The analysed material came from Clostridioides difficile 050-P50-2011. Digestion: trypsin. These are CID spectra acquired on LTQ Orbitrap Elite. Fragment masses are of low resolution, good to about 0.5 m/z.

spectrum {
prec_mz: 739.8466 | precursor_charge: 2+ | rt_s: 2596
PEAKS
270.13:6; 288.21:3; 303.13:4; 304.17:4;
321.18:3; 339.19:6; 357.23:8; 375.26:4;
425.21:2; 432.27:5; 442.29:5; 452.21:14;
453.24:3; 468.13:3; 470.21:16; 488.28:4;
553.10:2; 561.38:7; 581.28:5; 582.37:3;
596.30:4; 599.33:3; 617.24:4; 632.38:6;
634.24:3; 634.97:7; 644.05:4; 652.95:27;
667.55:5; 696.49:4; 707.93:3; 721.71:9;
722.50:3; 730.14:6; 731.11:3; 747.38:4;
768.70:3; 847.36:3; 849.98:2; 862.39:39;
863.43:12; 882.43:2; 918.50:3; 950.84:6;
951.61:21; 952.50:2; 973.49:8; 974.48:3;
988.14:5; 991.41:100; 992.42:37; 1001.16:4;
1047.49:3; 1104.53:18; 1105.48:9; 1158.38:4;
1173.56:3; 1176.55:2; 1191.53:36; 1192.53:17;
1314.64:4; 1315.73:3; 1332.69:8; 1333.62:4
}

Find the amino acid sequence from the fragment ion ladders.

The precursor at m/z 739.8466 with charge 2+ has a neutral mass of 1477.679 Da.

We read the y series from the C-terminus, starting from water plus a proton (19.018):
y 303.13: +284.11 = a gap that may be F + H, or H + M(+15.99), or K/Q + R (this step gives no order)
y 432.27: +129.14 = E
y 561.38: +129.11 = E
y 632.38: +71.00 = A
y 747.38: +115.00 = D
y 862.39: +115.01 = D
y 991.41: +129.02 = E
y 1104.53: +113.12 = L/I
y 1191.53: +87.00 = S
Spacing between the final y ion and MH+: 287.16 = a gap that may be M + R, or T + W (this step gives no order)

Here is the b series, read from the N-terminus and starting from a proton (1.007):
b 288.21: +287.20 = a gap that may be M + R, or T + W (this step gives no order)
b 375.26: +87.05 = S
b 488.28: +113.02 = L/I
b 617.24: +128.96 = E
b 847.36: +230.12 = a gap that may be D + D, or E + T, or M + V (this step gives no order)
b 918.50: +71.14 = A
b 1047.49: +128.99 = E
b 1176.55: +129.06 = E
b 1332.69: +156.14 = a gap that may be R, or G + V (this step gives no order)
From: last b ion; to: whole peptide (MH+ - H2O); difference: 127.99 = K/Q

From these steps alone: {287.20}SLEDDAEE{156.14}(K/Q). L stands for leucine or isoleucine, which have the same mass.

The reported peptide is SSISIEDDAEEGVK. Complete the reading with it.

SSI accounts for the 287.20 gap (calc. 287.148).
GV accounts for the 156.14 gap (calc. 156.090).
Total: 1477.678 Da calculated, 1477.679 Da from the precursor.

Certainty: 99%
Explained peaks: y3 +GVK 303.13, y4 +E 432.27, y5 +E 561.38, y6 +A 632.38, y7 +D 747.38, y8 +D 862.39, y9 +E 991.41, y10 +I 1104.53, y11 +S 1191.53, y11²⁺ 596.30, y12²⁺ +I 652.95, y13²⁺ +S 696.49, b3 +SSI 288.21, b4 +S 375.26, b5 +I 488.28, b6 +E 617.24, b8 +DD 847.36, b9 +A 918.50, b10 +E 1047.49, b11 +E 1176.55, b13 +GV 1332.69, y9-H2O 973.49, y11-H2O 1173.56, b3-H2O 270.13, b4-H2O 357.23, b5-H2O 470.21, b6-H2O 599.33, b13-H2O 1314.64, y8+i 863.43, y9+i 992.42, y10+i 1105.48, y11+i 1192.53, b13-H2O+i 1315.73, b13+i 1333.62